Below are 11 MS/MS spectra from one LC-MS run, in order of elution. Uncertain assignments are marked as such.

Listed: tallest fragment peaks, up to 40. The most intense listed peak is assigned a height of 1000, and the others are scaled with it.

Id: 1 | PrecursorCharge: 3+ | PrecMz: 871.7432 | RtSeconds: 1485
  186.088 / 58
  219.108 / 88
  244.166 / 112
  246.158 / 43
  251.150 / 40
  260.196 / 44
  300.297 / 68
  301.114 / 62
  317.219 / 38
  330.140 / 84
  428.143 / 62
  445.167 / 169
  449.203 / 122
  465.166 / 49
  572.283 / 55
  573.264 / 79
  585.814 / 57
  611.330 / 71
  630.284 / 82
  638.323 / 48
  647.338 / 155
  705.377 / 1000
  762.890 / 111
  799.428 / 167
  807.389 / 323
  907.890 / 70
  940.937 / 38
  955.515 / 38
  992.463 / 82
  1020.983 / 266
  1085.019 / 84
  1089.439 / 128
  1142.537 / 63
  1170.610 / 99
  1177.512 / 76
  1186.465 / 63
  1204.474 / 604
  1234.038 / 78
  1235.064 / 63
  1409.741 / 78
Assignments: -
Ranking: none found
Observed mass: 2612.208 Da

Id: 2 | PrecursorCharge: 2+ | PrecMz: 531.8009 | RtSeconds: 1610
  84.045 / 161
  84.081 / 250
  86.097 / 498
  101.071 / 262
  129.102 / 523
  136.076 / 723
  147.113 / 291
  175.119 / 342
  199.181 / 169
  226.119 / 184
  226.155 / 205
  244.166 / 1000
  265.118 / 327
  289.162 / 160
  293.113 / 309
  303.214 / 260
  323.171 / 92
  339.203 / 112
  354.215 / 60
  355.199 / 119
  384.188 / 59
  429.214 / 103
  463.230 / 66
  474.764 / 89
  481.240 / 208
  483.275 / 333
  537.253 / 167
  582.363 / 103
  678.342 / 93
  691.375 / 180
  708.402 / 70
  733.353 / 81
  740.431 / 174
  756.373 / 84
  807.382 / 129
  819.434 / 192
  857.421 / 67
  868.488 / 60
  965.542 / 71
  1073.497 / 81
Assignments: 147.113: y_1 +K; 244.166: y_2 +P; 582.363: y_5 +PIQ; 740.431: y_7 +SA; 868.488: y_8 +Q; 965.542: y_9 +P; 483.275: y_9²⁺; 323.171: b_3 +PPQ; 481.240: b_5 +SA; 691.375: b_7 +PI; 819.434: b_8 +Q; 129.102: y_1-H2O; 226.155: y_2-H2O; 354.215: y_3-H2O; 355.199: y_3-NH3; 474.764: y_9-NH3²⁺; 463.230: b_5-H2O; 226.119: int PQ; 339.203: int PIQ; 384.188: int PQSA; 84.045: Imm-Q-NH3; 84.081: Imm-K-NH3; 86.097: Imm-L/I; 101.071: Imm-Q
Ranking:
- PPQSAPIQPK [secure]
PTMs: none
Monoisotopic mass: 1061.5869 Da
Bonds covered: 7 of 9
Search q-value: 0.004
Source protein: Treacle protein (Tcof1, O08784)
Observed mass: 1061.587 Da
Specificity: one end was not made by the enzyme
Order not shown by the fragments: S4-A5, P6-I7

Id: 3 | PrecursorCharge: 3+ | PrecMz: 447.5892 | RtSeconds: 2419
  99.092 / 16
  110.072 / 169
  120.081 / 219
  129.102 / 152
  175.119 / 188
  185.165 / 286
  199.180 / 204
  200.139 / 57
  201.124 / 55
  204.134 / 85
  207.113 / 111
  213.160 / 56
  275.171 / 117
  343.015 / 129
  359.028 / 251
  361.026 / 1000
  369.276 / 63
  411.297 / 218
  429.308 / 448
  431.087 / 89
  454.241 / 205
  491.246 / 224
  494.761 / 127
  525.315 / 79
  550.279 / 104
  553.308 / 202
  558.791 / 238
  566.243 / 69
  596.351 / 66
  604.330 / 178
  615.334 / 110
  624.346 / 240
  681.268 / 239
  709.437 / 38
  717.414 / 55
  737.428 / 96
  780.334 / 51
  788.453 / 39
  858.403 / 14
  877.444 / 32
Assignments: 204.134: y_2 +GK; 275.171: y_3 +A; 491.246: y_5 +SE; 604.330: y_6 +L; 717.414: y_7 +L; 788.453: y_8 +A; 454.241: b_4; 553.308: b_5 +V; 624.346: b_6 +A; 737.428: b_7 +L; 129.102: y_1-H2O; 525.315: a_5; 596.351: a_6; 709.437: a_7
Ranking:
- REPAVALLSEAGK [favoured]
Observed mass: 1339.746 Da

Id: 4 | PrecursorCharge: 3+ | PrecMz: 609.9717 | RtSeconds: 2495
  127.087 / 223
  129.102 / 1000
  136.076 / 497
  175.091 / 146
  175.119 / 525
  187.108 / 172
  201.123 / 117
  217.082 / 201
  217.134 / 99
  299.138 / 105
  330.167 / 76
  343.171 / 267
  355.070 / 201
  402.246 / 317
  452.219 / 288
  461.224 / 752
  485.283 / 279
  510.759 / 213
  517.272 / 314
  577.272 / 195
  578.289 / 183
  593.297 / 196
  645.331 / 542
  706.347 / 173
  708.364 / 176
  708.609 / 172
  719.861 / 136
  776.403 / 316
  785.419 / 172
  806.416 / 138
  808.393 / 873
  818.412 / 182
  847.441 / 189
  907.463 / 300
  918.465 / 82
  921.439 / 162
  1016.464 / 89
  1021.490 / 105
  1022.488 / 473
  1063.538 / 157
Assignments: 175.119: y_1 +R; 402.246: y_3 +LN; 517.272: y_4 +D; 645.331: y_5 +Q; 808.393: y_6 +Y; 907.463: y_7 +V; 1022.488: y_8 +D; 343.171: b_3 +RAD; 577.272: b_5 +FS; 806.416: b_7 +TK; 921.439: b_8 +D; 461.224: b_8²⁺; 510.759: b_9²⁺ +V; 452.219: b_8-H2O²⁺; 136.076: Imm-Y
Ranking:
- RADFSTKDVYQDLNR [favoured]
Observed mass: 1826.893 Da

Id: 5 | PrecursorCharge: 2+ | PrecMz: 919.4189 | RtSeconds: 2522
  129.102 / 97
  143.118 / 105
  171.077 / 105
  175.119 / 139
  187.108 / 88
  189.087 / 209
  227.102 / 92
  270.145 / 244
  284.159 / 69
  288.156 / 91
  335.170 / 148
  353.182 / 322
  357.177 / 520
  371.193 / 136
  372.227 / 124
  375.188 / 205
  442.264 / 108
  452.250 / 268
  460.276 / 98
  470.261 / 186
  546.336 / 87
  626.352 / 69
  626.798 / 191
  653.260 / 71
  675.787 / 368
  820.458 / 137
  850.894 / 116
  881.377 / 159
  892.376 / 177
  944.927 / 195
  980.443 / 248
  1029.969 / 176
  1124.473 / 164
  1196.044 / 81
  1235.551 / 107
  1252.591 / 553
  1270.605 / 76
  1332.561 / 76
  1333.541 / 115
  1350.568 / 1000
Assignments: 372.227: y_3 +PQK; 653.260: y_5 +NS[+79.9663]; 1124.473: y_9; 1350.568: y_11 +PE; 675.787: y_11²⁺; 189.087: b_2 +TS; 288.156: b_3 +V; 375.188: b_4 +S; 129.102: y_1-H2O; 1252.591: y_11-H3PO4; 1332.561: y_11-H2O; 1333.541: y_11-NH3; 626.798: y_11-H3PO4²⁺; 171.077: b_2-H2O; 270.145: b_3-H2O; 357.177: b_4-H2O; 470.261: b_5-H2O; 187.108: int SV; 227.102: int PE
Ranking:
- TSVSLPESQQQNS[+79.9663]PQK [probable]
PTMs: phosphorylation on S13
Monoisotopic mass: 1836.8255 Da
Bonds covered: 7 of 15
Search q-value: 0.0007
Source protein: Probable JmjC domain-containing histone demethylation protein 2C (Jmjd1c, Q69ZK6)
Observed mass: 1836.823 Da
Order not shown by the fragments: T1-S2, P6-E7, S8-Q11, N12-S13, P14-K16

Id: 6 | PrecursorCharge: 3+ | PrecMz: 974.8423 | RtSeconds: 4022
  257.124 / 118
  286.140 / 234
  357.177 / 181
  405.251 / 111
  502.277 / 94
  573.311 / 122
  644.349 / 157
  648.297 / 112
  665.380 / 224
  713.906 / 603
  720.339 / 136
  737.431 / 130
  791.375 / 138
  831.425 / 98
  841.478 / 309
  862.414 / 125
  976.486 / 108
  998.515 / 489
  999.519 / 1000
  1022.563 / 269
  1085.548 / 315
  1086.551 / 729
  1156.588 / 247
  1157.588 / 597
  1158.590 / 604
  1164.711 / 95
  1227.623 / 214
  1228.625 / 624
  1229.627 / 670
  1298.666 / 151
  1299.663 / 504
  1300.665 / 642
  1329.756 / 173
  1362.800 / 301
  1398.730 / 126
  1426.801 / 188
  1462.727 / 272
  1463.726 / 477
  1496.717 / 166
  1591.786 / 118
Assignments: 737.431: y_7; 1022.563: y_10 +PST; 1329.756: y_13 +PPL; 665.380: y_13²⁺; 1426.801: y_14 +P; 713.906: y_14²⁺; 1298.666: y_26²⁺; 1496.717: b_15; 999.519: b_20²⁺; 1398.730: b_15-H3PO4; 286.140: int PST; 357.177: int STPA; 405.251: int PPPL
Ranking:
- TKPSNGLPPS[+79.9663]PTPAAPPPLPSTPAPPVTR [outside chance]
- TKPS[+79.9663]NGLPPSPTPAAPPPLPSTPAPPVTR [outside chance]
- T[+79.9663]KPSNGLPPSPTPAAPPPLPSTPAPPVTR [outside chance]
- TKPSNGLPPSPT[+79.9663]PAAPPPLPSTPAPPVTR [outside chance]
Localization is not certain.
Observed mass: 2921.505 Da

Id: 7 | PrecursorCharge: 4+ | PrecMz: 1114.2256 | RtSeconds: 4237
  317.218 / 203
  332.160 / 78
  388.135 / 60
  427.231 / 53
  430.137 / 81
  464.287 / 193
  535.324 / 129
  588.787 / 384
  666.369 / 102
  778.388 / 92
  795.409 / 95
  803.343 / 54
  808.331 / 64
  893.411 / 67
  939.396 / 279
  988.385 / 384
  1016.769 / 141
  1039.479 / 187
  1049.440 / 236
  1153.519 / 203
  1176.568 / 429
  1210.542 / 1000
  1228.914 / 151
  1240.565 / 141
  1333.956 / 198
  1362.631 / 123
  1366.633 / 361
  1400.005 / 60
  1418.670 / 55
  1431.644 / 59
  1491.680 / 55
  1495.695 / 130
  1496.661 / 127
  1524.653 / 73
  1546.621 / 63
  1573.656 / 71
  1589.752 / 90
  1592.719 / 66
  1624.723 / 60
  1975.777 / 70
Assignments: 317.218: y_3 +LGK; 464.287: y_4 +F; 535.324: y_5 +A; 666.369: y_6 +M; 795.409: y_7 +E; 1039.479: y_9 +DE; 1153.519: y_10 +N; 1210.542: y_11 +G; 1366.633: y_13 +GV; 1624.723: y_15 +EE; 430.137: b_3 +VYS[+79.9663]; 1975.777: b_16; 988.385: b_16²⁺; 778.388: y_7-NH3; 332.160: b_3-H3PO4; 939.396: b_16-H3PO4²⁺; 388.135: int EEE
Ranking:
- VYS[+79.9663]PAHTEEEEEEHLDPKLEEEEEEGVGNDEEMAFLGK [probable]
PTMs: phosphorylation on S3
Monoisotopic mass: 4452.8629 Da
Bonds covered: 12 of 37
Source protein: AT-rich interactive domain-containing protein 1A (Arid1a, A2BH40)
Observed mass: 4452.873 Da
Order not shown by the fragments: V1-S3, P4-D16, P17-E23, G26-V27, D30-E31, L36-K38

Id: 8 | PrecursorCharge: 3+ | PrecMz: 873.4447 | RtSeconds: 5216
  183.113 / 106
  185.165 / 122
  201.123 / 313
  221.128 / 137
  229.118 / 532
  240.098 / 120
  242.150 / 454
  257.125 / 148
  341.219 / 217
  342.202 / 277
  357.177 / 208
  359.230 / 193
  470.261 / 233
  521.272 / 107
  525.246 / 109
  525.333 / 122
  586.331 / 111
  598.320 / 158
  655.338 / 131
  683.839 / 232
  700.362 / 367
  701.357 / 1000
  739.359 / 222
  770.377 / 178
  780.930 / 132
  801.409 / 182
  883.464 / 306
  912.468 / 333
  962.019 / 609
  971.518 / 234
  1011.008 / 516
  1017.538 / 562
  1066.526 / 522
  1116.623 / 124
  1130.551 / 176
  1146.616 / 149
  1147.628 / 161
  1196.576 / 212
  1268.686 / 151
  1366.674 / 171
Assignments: 701.357: y_7; 1196.576: y_11; 1366.674: y_13 +GL; 683.839: y_13²⁺; 1011.008: y_19²⁺; 229.118: b_2 +LD; 342.202: b_3 +L; 470.261: b_4 +Q; 598.320: b_5 +Q; 655.338: b_6 +G; 770.377: y_8-H3PO4; 883.464: y_9-H3PO4; 1268.686: y_13-H3PO4; 739.359: y_14-NH3²⁺; 962.019: y_19-H3PO4²⁺; 1066.526: y_20-NH3²⁺; 1130.551: y_21-NH3²⁺; 1146.616: y_22-H3PO4²⁺; 201.123: a_2; 242.150: int LQ; 257.125: int QQ; 357.177: int DLQ
Ranking:
- LDLQQGQDLLQGLSKLS[+79.9663]PSTSGPR [probable]
PTMs: phosphorylation on S17
Monoisotopic mass: 2617.3113 Da
Bonds covered: 8 of 23
Source protein: Putative helicase MOV-10 (Mov10, P23249)
Observed mass: 2617.312 Da
Order not shown by the fragments: L1-D2, Q7-Q11, G12-L13, S14-S17, P18-R24

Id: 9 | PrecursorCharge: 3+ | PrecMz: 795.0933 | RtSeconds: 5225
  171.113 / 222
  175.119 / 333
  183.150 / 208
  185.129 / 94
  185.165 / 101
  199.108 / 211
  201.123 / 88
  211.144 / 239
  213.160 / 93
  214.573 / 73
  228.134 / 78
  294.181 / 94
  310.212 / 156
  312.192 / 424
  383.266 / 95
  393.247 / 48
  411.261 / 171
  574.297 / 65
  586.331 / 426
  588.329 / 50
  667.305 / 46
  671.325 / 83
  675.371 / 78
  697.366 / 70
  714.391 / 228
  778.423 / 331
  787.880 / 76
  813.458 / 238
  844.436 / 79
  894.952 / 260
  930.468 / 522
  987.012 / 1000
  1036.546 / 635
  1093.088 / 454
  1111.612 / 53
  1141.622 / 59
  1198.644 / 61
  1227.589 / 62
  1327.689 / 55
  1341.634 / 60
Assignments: 175.119: y_1 +R; 844.436: y_14²⁺; 894.952: y_15²⁺ +T; 930.468: y_16²⁺ +A; 987.012: y_17²⁺ +L; 1036.546: y_18²⁺ +V; 1093.088: y_19²⁺ +L; 1141.622: y_20²⁺ +P; 199.108: b_2 +TP; 312.192: b_3 +L; 411.261: b_4 +V; 1327.689: b_12; 294.181: b_3-H2O; 393.247: b_4-H2O; 171.113: a_2; 383.266: a_4; 183.150: int PL-CO; 185.129: int LA; 185.165: int LV-CO; 211.144: int PL; 213.160: int LV; 310.212: int PLV
Ranking:
- TPLVLATQM[+15.9949]CRPTICQLLID[-18.0106]R [outside chance]
- TPLVLATQM[+15.9949]CRPT[-18.0106]ICQLLIDR [outside chance]
- TPLVLAT[-18.0106]QM[+15.9949]CRPTICQLLIDR [outside chance]
Localization is not certain.
Observed mass: 2382.258 Da

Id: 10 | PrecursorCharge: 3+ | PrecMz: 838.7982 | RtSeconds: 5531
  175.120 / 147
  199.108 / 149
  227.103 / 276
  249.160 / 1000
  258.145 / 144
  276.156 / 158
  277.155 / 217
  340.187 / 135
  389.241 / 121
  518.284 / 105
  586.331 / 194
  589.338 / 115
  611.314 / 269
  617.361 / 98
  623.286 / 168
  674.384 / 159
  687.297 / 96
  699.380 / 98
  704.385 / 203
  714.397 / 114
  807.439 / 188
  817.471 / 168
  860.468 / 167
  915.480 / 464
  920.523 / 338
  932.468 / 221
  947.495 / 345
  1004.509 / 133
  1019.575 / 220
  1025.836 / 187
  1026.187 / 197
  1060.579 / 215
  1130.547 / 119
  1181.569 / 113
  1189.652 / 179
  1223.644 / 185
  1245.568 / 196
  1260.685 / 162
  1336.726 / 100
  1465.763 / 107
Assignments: 175.120: y_1 +R; 617.361: y_5; 674.384: y_6 +G; 860.468: y_7 +W; 947.495: y_8 +S; 1060.579: y_9 +L; 1223.644: y_10 +Y; 1336.726: y_11 +L; 1465.763: y_12 +E; 611.314: b_5; 807.439: b_7 +PV; 920.523: b_8 +L; 589.338: b_10²⁺ +KE; 258.145: int GSI
Ranking:
- LRPEDPVLKELYLSWGSILER picked at isotope +1 [secure]
PTMs: none
Monoisotopic mass: 2512.3690 Da
Bonds covered: 12 of 20
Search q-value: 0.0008
Source protein: Gem-associated protein 5 (Gemin5, Q8BX17)
Observed mass: 2513.373 Da (M+1 peak)
Order not shown by the fragments: L1-D5, P6-V7, S17-E20

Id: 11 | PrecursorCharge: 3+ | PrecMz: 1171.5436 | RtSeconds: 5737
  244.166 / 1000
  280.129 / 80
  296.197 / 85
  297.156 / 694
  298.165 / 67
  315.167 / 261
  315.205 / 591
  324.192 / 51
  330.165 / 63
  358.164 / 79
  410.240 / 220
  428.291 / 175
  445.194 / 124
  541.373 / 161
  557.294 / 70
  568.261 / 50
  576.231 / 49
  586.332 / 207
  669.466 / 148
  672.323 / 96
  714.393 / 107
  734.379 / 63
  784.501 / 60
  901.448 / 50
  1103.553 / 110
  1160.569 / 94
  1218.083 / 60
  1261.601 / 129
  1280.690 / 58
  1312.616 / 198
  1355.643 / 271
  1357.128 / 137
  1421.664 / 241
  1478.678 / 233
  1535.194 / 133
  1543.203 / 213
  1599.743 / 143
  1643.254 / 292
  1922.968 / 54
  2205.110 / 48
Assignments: -
Ranking: no peptide assigned
Observed mass: 3511.609 Da

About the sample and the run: Species sampled: Mus musculus. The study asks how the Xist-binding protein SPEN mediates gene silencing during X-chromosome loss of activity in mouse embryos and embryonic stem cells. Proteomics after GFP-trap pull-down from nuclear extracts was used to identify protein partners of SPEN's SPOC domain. Conditions of this sample: material: nuclear extract; extract: GFP-trap immunoprecipitate. Proteins were digested with trypsin. Spectra were acquired by HCD fragmentation; the instrument was Q Exactive HF-X.